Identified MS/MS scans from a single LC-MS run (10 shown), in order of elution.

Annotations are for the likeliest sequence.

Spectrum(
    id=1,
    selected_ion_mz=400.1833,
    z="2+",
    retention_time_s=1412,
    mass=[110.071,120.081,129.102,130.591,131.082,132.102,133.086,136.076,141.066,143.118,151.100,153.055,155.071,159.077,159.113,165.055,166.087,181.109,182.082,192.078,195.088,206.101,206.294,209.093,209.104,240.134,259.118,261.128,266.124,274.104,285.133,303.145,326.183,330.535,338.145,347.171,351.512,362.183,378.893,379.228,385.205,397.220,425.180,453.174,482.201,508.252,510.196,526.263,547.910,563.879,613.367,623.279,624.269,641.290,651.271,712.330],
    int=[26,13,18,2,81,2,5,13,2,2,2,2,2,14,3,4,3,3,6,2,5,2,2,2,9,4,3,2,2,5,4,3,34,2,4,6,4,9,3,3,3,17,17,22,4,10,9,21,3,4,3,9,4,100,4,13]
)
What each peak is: 110.071 Imm-H, 131.082 a2, 132.102 y1, 141.066 b2-H2O, 159.077 b2, 181.109 internal AH-CO, 195.088 internal HG, 209.104 internal AH, 266.124 internal AHG, 274.104 b3, 326.183 y3, 338.145 internal EAH, 397.220 y4, 453.174 internal DEAH, 508.252 y5-H2O, 526.263 y5, 623.279 y6-H2O, 641.290 y6, 712.330 y7
Best hit: SADEAHGL
Estimated confidence: 99%
Molecular formula: C32H50N10O14 | Taxon: Homo sapiens

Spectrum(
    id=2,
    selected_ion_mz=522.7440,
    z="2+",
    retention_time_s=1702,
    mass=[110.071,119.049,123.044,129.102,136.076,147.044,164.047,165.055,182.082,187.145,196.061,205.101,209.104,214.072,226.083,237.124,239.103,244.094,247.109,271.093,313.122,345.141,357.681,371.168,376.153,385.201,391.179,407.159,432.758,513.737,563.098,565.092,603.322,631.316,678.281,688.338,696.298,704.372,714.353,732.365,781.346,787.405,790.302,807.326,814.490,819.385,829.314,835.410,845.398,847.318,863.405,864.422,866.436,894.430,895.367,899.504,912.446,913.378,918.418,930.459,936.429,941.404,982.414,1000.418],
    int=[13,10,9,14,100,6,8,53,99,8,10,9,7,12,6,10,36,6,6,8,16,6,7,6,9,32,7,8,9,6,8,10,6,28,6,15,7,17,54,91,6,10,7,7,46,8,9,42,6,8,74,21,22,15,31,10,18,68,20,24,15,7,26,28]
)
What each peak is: 136.076 Imm-Y, 182.082 y1, 313.122 y2, 357.681 b7-H2O^2, 513.737 prec-H2O^2, 603.322 a6, 631.316 b6, 704.372 a7, 714.353 b7-H2O, 732.365 b7, 835.410 a8, 845.398 b8-H2O, 863.405 b8
Best hit: SQRSTATMY
Estimated confidence: 90%
Molecular formula: C42H69N13O16S | Taxon: Homo sapiens

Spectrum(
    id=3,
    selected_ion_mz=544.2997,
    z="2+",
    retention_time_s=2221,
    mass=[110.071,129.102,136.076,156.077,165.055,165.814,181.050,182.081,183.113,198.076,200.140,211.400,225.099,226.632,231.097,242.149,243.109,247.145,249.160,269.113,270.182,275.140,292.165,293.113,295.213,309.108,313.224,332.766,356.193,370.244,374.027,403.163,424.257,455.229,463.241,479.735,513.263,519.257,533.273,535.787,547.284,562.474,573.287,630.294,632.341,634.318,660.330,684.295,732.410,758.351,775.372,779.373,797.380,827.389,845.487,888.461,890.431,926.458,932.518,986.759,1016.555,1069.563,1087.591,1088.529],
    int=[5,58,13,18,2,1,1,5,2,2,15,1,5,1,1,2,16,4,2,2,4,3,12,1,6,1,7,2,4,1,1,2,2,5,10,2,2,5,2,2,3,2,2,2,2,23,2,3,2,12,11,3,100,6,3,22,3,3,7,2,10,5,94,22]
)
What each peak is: 110.071 Imm-H, 136.076 Imm-Y, 156.077 y1, 183.113 b2-NH3, 200.140 b2, 225.099 y2-H2O, 243.109 y2, 295.213 b3-H2O, 313.224 b3, 356.193 y3, 370.244 internal KIQ, 424.257 b4-NH3, 519.257 y4, 533.273 internal IQQY, 535.787 prec-NH3^2, 630.294 y5-NH3, 732.410 b6, 758.351 y6-NH3, 775.372 y6, 845.487 b7, 888.461 y7, 932.518 b8, 1016.555 y8, 1087.591 prec
Best hit: AKIQQYISH
Estimated confidence: 99%
Molecular formula: C49H78N14O14 | Taxon: Homo sapiens

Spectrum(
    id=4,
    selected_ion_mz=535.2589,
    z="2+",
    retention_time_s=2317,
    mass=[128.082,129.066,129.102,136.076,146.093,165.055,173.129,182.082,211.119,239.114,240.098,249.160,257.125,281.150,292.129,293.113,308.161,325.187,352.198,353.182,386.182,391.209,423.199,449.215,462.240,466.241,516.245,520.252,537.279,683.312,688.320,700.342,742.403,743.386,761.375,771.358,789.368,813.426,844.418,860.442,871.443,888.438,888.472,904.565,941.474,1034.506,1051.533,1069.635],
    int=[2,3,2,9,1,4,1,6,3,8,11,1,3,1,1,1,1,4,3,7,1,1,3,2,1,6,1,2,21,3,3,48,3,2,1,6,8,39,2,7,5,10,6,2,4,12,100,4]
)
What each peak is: 129.066 b2, 136.076 Imm-Y, 182.082 y1, 281.150 y2, 386.182 b8-H2O^2, 688.320 b7, 761.375 a8, 771.358 b8-H2O, 789.368 b8, 860.442 a9, 888.438 b9
Best hit: GASQRGMTVY
Estimated confidence: 90%
Molecular formula: C44H72N14O15S | Taxon: Homo sapiens
Probably co-isolated: QQIYARQY, charge 2, m/z 535.28; its peaks: 257.125 b2, 466.241 y3, 537.279 y4, 700.342 y5, 813.426 y6, 888.472 b7

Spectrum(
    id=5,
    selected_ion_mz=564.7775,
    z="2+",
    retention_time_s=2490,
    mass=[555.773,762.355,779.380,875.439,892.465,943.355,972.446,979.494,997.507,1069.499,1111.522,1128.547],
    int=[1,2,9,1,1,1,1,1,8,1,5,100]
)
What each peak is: 555.773 prec-H2O^2, 762.355 b6-NH3, 779.380 b6, 875.439 b7-NH3, 892.465 b7, 972.446 y8, 979.494 b8, 1128.547 prec
Best hit: RSYRTDISM
Estimated confidence: 90%
Molecular formula: C46H77N15O16S | Taxon: Homo sapiens

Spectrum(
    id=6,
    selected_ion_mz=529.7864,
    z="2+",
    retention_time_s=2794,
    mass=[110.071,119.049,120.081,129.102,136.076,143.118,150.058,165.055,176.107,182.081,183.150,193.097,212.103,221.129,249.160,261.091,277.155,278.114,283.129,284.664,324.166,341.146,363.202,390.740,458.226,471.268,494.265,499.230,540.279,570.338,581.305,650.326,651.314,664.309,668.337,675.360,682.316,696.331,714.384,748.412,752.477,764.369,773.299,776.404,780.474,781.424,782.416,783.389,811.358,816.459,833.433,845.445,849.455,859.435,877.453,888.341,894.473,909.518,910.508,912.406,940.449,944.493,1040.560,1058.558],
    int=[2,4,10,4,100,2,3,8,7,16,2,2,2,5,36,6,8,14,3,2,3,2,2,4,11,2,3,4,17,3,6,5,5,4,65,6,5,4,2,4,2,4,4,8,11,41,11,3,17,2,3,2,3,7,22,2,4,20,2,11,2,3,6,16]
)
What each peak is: 150.058 y1, 261.091 y2-H2O, 277.155 b5-NH3^2, 390.740 b7^2, 471.268 b4, 570.338 b5, 752.477 a7, 780.474 b7, 859.435 y7, 909.518 b8
Best hit: KARDVPLEM
Estimated confidence: 90%
Molecular formula: C45H79N13O14S | Taxon: Homo sapiens
Probably co-isolated: GGYLQRTTY, charge 2, m/z 529.77; its peaks: 182.081 y1, 278.114 b3, 283.129 y2, 540.279 y4, 668.337 y5, 675.360 b6, 776.404 b7, 781.424 y6, 877.453 b8

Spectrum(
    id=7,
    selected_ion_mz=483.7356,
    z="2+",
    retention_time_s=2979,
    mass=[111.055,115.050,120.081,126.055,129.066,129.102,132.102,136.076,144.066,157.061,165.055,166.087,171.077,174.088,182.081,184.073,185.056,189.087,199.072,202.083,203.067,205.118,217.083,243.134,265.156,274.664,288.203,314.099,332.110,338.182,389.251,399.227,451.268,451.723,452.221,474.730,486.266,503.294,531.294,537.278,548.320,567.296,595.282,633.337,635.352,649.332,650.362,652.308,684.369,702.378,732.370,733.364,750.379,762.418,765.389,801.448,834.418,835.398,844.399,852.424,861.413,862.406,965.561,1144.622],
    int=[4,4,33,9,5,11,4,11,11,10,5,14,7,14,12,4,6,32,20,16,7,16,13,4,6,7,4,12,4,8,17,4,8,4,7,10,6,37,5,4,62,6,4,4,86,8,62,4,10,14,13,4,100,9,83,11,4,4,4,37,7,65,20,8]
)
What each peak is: 120.081 Imm-F, 132.102 y1, 174.088 a2, 184.073 b2-H2O, 185.056 b2-NH3, 202.083 b2, 288.203 y2, 389.251 y3, 474.730 prec-H2O^2, 486.266 y4-NH3, 503.294 y4, 633.337 y5-NH3, 650.362 y5, 765.389 y6, 834.418 y7-H2O, 835.398 y7-NH3, 852.424 y7
Best hit: NSDFNTRL
Estimated confidence: 99%
Molecular formula: C40H63N13O15 | Taxon: Homo sapiens

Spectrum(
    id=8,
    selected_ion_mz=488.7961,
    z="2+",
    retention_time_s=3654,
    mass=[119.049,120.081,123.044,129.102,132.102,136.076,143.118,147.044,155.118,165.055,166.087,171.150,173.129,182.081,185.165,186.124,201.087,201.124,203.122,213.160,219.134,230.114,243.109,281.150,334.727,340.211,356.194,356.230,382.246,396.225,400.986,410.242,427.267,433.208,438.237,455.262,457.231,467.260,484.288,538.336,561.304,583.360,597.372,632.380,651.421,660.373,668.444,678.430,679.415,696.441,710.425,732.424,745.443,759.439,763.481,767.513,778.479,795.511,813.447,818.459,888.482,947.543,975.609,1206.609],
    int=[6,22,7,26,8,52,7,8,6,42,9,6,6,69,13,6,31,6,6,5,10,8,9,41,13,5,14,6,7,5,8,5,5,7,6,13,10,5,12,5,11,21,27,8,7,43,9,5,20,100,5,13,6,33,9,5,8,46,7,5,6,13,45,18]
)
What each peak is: 136.076 Imm-Y, 182.081 y1, 243.109 internal NGA, 281.150 y2, 340.211 b7-NH3^2, 356.194 internal NGAL, 356.230 b3, 396.225 b4-NH3, 467.260 b5-NH3, 484.288 b5, 597.372 b6, 668.444 a7, 678.430 b7-H2O, 679.415 b7-NH3, 696.441 b7, 767.513 a8, 778.479 b8-NH3, 795.511 b8
Best hit: LKNGALVVY
Estimated confidence: 95%
Molecular formula: C46H77N11O12 | Taxon: Homo sapiens

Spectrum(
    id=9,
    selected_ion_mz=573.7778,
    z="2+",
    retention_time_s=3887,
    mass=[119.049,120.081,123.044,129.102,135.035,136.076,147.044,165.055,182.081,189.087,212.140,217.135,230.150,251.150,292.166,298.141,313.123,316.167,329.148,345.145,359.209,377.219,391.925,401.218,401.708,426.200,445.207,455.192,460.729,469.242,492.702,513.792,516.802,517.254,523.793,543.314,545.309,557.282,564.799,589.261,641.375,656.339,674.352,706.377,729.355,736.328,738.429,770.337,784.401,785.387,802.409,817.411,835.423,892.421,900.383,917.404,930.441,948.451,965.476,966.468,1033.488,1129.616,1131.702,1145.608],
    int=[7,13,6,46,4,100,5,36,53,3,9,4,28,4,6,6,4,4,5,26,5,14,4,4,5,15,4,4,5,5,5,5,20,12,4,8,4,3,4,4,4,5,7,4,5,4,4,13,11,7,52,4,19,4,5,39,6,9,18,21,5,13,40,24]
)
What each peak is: 120.081 Imm-F, 136.076 Imm-Y, 182.081 y1, 212.140 b2-H2O, 230.150 b2, 298.141 internal PAE, 316.167 internal FPA, 329.148 internal AEQ, 345.145 y2, 359.209 b3-H2O, 377.219 b3, 401.708 b7^2, 426.200 internal PAEQ, 445.207 internal FPAE, 455.192 y3-H2O, 545.309 b5, 589.261 internal PAEQY, 656.339 b6-H2O, 674.352 b6, 770.337 y6, 784.401 b7-H2O, 785.387 b7-NH3, 802.409 b7, 900.383 y7-NH3, 917.404 y7, 948.451 b8-NH3, 965.476 b8
Best hit: TKFPAEQYY
Estimated confidence: 99%
Molecular formula: C55H75N11O16 | Taxon: Homo sapiens

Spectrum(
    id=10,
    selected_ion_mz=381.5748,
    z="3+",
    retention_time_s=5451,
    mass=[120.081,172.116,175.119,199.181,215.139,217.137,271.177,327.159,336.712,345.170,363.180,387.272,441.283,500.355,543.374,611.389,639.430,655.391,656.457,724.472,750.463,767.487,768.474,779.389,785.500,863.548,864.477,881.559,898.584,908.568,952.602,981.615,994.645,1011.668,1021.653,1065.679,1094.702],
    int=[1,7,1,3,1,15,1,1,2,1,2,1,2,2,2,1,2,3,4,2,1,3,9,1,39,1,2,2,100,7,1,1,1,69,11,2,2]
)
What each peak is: 217.137 a2, 271.177 y2-NH3, 387.272 y3, 441.283 y7-NH3^2, 500.355 y4, 639.430 y5-NH3, 656.457 y5, 767.487 y6-H2O, 768.474 y6-NH3, 785.500 y6, 881.559 y7-NH3, 898.584 y7, 994.645 y8-NH3, 1011.668 y8
Best hit: MLIERIVRL
Estimated confidence: 99%
Molecular formula: C51H95N15O12S | Taxon: Homo sapiens

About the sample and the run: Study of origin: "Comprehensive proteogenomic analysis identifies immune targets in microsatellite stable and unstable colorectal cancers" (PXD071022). Origin (species): Homo sapiens. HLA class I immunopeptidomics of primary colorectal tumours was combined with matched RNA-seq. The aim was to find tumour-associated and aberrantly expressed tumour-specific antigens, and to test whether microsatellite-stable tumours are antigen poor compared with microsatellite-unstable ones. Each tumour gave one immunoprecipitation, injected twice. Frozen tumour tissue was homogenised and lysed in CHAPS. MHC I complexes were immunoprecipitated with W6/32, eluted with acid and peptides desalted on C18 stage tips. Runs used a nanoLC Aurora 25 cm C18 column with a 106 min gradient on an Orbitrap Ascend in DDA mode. No protease digestion was performed before the peptides were measured. The instrument was Orbitrap Ascend.